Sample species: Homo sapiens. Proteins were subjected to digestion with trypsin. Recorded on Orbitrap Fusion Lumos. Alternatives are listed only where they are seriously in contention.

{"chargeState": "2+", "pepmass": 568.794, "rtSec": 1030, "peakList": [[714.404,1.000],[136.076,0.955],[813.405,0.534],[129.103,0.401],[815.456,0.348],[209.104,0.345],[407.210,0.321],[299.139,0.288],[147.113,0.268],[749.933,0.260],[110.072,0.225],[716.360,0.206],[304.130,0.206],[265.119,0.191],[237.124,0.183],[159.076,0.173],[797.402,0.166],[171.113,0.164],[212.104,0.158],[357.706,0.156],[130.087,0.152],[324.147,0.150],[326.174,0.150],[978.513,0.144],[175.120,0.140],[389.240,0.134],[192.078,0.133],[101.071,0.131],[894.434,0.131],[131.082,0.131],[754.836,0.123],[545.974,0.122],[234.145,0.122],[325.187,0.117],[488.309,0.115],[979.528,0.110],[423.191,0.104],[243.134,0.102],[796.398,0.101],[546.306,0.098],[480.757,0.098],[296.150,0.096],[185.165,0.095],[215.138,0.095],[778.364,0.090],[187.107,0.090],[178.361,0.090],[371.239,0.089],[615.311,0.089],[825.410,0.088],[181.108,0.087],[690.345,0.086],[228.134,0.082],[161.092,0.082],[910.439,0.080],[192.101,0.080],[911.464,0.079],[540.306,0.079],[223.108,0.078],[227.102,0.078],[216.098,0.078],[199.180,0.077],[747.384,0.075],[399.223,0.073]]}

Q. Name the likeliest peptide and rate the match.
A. ASYTPEVIEK
Match probability: 99%
Next best: nothing close

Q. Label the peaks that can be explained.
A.
  129.103 y1-H2O
  130.087 y1-NH3
  131.082 a2
  136.076 imm(Y)
  147.113 y1
  159.076 b2
  304.130 b3-H2O
  326.174 int. PEV
  357.706 y6(2+)
  389.240 y3
  399.223 y7-H2O(2+)
  423.191 b4
  480.757 y8-H2O(2+)
  488.309 y4
  714.404 y6
  815.456 y7
  978.513 y8

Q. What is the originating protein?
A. Ciliary microtubule inner protein 4 (CIMIP4, O43247), residues 223 to 232.

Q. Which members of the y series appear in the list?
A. y1, y3, y4, y6, y7 and y8.

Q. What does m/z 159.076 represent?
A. m/z 159.076 is identified as b2, representing the first 2 residues (AS), charge 1+.